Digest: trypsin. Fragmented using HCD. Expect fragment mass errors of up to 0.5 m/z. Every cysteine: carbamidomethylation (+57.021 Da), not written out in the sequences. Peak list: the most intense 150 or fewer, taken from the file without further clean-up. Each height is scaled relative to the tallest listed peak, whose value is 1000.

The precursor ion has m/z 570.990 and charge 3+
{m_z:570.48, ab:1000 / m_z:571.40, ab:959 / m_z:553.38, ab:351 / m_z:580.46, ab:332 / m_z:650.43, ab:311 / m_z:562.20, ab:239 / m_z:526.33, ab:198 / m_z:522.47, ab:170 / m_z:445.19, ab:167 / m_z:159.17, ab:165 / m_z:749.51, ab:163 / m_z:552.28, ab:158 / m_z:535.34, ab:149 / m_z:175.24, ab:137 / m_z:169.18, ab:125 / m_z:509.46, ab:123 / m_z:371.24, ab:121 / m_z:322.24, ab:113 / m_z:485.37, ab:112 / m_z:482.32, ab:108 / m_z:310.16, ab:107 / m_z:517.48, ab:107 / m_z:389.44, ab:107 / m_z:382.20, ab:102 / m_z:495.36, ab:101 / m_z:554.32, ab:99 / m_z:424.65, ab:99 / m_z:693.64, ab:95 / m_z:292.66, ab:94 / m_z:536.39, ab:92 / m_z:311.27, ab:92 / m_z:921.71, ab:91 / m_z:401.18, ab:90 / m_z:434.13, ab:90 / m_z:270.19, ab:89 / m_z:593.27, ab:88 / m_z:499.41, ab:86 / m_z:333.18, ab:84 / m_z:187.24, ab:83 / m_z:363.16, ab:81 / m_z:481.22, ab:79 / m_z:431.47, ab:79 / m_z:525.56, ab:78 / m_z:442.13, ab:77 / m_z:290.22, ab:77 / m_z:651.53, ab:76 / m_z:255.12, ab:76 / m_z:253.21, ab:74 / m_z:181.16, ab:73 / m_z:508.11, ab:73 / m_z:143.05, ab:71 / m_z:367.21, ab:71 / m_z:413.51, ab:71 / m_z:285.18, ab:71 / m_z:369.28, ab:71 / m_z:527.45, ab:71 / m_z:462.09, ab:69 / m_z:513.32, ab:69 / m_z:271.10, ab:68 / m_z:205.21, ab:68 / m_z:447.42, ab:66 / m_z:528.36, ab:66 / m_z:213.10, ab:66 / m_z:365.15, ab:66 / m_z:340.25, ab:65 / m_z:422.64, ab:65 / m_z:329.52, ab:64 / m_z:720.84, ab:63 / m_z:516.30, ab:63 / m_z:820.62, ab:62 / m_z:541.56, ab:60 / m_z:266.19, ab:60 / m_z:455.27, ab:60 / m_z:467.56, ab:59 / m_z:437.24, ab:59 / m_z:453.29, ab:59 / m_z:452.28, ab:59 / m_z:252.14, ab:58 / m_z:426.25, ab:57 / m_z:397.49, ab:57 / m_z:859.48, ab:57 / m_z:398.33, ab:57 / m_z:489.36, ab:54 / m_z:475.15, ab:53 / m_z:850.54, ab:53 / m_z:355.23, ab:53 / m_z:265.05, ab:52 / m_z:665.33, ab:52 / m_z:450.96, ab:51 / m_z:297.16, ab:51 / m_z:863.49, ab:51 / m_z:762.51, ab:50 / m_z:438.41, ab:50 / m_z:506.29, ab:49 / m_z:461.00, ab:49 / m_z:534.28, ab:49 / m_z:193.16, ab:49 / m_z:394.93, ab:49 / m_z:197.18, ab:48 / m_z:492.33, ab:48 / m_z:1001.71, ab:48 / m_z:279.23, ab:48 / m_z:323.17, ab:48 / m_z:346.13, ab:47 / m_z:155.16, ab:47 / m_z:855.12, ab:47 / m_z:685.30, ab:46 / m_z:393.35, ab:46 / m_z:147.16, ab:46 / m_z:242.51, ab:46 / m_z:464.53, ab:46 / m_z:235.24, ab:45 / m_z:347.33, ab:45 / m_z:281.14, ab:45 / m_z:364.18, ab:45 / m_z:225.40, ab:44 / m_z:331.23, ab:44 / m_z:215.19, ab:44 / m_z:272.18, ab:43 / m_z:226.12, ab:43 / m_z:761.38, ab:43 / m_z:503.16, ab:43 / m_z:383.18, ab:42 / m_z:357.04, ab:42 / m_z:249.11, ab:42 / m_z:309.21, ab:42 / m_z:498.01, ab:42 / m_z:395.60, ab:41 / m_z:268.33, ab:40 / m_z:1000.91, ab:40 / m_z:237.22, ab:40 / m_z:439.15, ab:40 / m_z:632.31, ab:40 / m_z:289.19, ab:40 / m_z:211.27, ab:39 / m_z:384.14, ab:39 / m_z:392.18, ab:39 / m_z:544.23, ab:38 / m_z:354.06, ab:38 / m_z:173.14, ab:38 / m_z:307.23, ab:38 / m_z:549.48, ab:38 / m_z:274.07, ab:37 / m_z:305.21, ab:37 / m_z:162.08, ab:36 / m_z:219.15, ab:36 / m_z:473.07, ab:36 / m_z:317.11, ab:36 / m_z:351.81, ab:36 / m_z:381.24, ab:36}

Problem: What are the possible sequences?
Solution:
1. PVLQAALPTAVGEAAFR (0.99)

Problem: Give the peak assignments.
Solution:
580.46  b6
650.43  y6
522.47  b11-H2O 2+
749.51  y7
175.24  y1
169.18  a2
509.46  b5
322.24  y2
593.27  y5 or y12-H2O 2+
651.53  y6 iso1
820.62  y8
197.18  b2
393.35  y3

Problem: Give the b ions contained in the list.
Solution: b2, b5 and b6.